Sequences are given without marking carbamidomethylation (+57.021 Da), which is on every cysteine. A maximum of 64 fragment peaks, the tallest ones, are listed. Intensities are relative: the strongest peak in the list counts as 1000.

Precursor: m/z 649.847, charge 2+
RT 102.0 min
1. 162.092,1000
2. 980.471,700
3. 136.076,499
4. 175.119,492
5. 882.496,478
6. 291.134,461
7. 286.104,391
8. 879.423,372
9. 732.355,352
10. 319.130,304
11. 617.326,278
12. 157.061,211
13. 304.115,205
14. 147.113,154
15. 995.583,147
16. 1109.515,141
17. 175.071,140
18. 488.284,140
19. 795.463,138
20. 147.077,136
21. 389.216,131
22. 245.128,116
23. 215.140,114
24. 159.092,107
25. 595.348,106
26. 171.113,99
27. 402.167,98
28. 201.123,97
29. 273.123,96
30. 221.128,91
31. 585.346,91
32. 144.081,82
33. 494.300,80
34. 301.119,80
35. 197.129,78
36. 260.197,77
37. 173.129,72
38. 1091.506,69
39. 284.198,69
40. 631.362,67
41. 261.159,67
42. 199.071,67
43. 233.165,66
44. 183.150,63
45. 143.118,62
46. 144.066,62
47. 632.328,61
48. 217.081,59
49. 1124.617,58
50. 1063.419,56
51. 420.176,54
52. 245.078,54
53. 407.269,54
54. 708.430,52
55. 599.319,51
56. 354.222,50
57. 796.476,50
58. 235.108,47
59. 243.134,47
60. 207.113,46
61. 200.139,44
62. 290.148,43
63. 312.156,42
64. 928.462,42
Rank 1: SSEISSLTSFLK, almost certain
PTMs: none; Chemical formula: C57H95N13O21; Calculated monoisotopic mass: 1297.6765 Da; Share of listed intensity explained: 25%; Bonds covered: 10 of 11; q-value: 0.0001; Precursor neutral mass: 1297.679 Da; Order not fixed by the main ion series: none
Fragment matches: 147.113 [y1], 260.197 [y2], 407.269 [y3], 494.300 [y4], 595.348 [y5], 708.430 [y6], 795.463 [y7], 882.496 [y8], 995.583 [y9], 1124.617 [y10], 175.071 [b2], 304.115 [b3], 157.061 [b2-18], 286.104 [b3-18], 147.077 [a2]

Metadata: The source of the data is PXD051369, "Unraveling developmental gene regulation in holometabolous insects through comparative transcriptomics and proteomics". Source organism: Bombyx mori. Experimental condition: material: whole animal; time: egg, freshly laid (white); stage: egg. Digestion of the proteins employed trypsin. The peptide ions were fragmented by HCD; the mass spectrometer was Orbitrap Exploris 480.